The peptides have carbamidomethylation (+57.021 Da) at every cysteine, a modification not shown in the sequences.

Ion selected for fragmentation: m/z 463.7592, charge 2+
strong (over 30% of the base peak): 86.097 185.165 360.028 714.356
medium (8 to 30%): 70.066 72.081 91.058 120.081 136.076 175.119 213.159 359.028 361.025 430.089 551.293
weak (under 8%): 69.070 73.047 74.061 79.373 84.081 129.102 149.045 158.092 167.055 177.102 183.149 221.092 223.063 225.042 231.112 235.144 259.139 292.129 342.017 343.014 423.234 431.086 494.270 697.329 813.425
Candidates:
1) IVYGAFTR, probability 0.99
Calculated monoisotopic mass: 925.5022 Da
Precursor error: +1.8 ppm
Share of listed intensity explained: 70%
Cleavages seen: 6 of 7
Source protein: Small ribosomal subunit protein uS7 (rpsG, C7GG89)
Protein's organism: Roseburia intestinalis
Order taken from the database: F6-T7
Assigned peaks: 72.081 imm(V); 74.061 imm(T); 86.097 imm(L/I); 120.081 imm(F); 136.076 imm(Y); 158.092 y1-NH3; 175.119 y1; 185.165 a2; 213.159 b2; 221.092 int(YG); 259.139 y2-NH3; 292.129 int(YGA); 423.234 y3; 494.270 y4; 551.293 y5; 697.329 y6-NH3; 714.356 y6; 813.425 y7

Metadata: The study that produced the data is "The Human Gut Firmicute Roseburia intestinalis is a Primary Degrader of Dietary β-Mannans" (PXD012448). Sample organism: Roseburia intestinalis L1-82. Experimental condition: strain: L1-82; genome: PRJNA30005; medium: YCFA with 0.5% acetylated galactoglucomannan; time: mid-exponential phase. The protease here was trypsin. Measured on Q Exactive (HCD).